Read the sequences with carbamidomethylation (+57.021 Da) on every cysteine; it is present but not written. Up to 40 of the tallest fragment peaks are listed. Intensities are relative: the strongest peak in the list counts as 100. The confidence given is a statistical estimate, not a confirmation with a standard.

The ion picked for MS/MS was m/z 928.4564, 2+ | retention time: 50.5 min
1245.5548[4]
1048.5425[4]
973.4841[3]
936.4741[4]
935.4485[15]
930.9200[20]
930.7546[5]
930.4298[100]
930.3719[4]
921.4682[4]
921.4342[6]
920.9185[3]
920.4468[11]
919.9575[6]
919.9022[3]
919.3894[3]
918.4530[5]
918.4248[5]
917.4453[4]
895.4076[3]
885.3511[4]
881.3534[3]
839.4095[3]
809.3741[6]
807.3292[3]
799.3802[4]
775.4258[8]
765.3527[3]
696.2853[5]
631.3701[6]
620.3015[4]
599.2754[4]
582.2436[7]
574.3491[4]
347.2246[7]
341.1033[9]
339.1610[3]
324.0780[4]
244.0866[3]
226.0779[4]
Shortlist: unassigned
Observed mass: 1854.898 Da

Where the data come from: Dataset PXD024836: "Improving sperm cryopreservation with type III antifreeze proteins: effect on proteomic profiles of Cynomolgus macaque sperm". Recorded for this sample: organism: Macaca fascicularis; material: sperm. The peptides come from proteins digested with trypsin. Measured on timsTOF Pro.